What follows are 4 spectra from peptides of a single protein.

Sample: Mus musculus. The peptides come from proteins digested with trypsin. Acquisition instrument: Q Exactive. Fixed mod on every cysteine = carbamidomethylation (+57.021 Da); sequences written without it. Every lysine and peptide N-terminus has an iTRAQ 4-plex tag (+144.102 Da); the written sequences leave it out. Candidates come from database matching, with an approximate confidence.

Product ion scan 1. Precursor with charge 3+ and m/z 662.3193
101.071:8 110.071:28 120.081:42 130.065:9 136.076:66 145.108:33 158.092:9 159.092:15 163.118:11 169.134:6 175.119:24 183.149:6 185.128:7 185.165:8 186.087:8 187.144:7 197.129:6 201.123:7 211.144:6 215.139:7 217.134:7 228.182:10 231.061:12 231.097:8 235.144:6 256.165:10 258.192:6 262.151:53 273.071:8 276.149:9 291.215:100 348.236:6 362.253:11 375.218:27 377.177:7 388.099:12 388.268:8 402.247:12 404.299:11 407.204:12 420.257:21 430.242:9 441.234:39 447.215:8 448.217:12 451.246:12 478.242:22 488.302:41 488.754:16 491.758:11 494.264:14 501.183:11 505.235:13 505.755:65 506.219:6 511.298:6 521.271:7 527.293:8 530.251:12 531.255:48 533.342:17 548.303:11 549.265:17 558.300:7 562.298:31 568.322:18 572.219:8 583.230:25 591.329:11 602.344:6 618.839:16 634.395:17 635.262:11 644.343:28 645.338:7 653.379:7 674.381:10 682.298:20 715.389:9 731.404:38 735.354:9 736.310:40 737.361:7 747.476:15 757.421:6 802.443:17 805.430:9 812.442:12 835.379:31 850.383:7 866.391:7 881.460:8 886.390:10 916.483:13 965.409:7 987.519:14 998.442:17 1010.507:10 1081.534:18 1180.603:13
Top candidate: MVIWGANAYVTEEDSR
Assignment confidence: near certain
Lower-ranked matches: none
Fragment annotation:
imm. Y 136.076
intact tag 145.108
y1-NH3 158.092
imm. W 159.092
y1 175.119
y2 262.151
b1 276.149
b2 375.218
y3 377.177
int NAYV 448.217
b3 488.302
y4 506.219
y5 635.262
b4 674.381
b5 731.404
y6 736.310
b6 802.443
y7 835.379
b7 916.483
b8 987.519
y8 998.442

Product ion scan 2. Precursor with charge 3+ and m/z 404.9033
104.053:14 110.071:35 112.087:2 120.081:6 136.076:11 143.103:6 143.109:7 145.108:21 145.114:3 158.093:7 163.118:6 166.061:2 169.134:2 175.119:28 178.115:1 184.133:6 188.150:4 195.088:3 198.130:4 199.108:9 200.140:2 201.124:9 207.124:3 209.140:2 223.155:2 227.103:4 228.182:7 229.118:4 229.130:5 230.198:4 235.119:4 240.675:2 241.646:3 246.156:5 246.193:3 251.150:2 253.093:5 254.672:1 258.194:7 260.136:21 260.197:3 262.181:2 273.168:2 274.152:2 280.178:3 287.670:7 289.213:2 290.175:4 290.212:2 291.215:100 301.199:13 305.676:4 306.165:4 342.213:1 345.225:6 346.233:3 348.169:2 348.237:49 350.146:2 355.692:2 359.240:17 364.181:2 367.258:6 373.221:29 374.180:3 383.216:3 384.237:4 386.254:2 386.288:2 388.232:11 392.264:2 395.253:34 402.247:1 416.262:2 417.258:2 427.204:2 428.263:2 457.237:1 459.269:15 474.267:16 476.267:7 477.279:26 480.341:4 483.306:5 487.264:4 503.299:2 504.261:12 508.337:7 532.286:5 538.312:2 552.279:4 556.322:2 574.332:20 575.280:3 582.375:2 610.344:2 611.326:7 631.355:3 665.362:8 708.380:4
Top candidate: LHLMPEGK
Assignment confidence: near certain
Lower-ranked matches: none
Fragment annotation:
imm. M 104.053
imm. H 110.071
intact tag 145.108
b2++ 198.130
int PE-CO 199.108
int HL-CO 223.155
int PE 227.103
a1 230.198
int HL 251.150
b3++ 254.672
b1 258.194
y4++ 287.670
y1 291.215
y2 348.237
a2 367.258
b2 395.253
y3-H2O 459.269
y3 477.279
a3 480.341
b3 508.337
y4-H2O 556.322
y4 574.332

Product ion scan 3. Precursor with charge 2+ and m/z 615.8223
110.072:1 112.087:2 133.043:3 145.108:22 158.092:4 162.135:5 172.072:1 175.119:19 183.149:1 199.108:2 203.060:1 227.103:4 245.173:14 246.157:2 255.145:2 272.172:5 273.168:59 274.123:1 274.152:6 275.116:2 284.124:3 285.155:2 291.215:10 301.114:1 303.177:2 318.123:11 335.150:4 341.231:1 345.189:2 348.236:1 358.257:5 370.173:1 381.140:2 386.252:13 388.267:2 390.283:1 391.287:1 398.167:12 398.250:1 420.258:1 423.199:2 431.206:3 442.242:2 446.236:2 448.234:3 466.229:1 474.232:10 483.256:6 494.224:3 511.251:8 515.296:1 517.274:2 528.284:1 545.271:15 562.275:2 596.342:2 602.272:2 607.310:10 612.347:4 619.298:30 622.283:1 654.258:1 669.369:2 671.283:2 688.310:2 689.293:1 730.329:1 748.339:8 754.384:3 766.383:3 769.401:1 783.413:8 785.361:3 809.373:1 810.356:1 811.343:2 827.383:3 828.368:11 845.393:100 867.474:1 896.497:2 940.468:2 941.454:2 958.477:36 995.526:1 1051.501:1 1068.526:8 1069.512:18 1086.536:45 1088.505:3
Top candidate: QLPEGNICR
Assignment confidence: near certain
Lower-ranked matches: none
Fragment annotation:
imm. R-NH3 112.087
imm. C(cam) 133.043
intact tag 145.108
y1-NH3 158.092
int GN 172.072
y1 175.119
int PE-CO 199.108
int PE 227.103
a1 245.173
b1 273.168
int IC 274.123
int PEG 284.124
int GNI 285.155
int EGN 301.114
y2-NH3 318.123
y2 335.150
a2 358.257
b2 386.252
int PEGN 398.167
y7++ 423.199
y3-NH3 431.206
y3 448.234
int PEGNI 511.251
y4 562.275
y5-NH3 602.272
parent-NH3++ 607.310
b4 612.347
y5 619.298
b5 669.369
int PEGNIC 671.283
y6-H2O 730.329
y6 748.339
b6-NH3 766.383
b6 783.413
y7-H2O 827.383
y7-NH3 828.368
y7 845.393
b7 896.497
y8-H2O 940.468
y8-NH3 941.454
y8 958.477

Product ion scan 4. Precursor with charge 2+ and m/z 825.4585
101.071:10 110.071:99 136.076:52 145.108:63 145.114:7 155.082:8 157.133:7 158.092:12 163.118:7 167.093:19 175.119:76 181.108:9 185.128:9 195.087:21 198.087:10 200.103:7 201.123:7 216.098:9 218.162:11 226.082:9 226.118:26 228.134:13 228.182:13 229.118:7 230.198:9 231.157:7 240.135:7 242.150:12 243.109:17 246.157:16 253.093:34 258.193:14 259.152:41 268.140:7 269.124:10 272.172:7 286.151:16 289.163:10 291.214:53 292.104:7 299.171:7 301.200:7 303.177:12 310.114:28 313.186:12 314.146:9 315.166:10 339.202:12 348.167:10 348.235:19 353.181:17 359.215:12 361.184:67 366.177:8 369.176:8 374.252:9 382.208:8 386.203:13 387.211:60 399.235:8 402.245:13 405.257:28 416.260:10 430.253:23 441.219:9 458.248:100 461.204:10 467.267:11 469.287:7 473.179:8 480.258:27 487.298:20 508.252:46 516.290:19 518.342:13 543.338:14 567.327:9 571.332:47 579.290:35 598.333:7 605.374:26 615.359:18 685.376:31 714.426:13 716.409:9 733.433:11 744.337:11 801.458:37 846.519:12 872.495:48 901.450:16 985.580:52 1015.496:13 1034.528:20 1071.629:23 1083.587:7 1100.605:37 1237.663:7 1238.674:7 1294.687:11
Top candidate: TDFAPQLQSLNK
Assignment confidence: near certain
Lower-ranked matches: none
Fragment annotation:
imm. Q 101.071
intact tag 145.108
a1 218.162
b1 246.157
y1 291.214
b2 361.184
y2 405.257
a3 480.258
b3 508.252
y3 518.342
b4 579.290
y4 605.374
y5-NH3 716.409
y5 733.433
y6 846.519
y8 1071.629

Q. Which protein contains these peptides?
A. Serine hydrolase BPHL (Bphl, Q8R164).

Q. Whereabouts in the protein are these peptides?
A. TDFAPQLQSLNK (75-86), MVIWGANAYVTEEDSR (159-174), QLPEGNICR (218-226), LHLMPEGK (264-271).

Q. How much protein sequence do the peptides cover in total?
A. The peptides cover 45 of the 291 residues, i.e. 15%.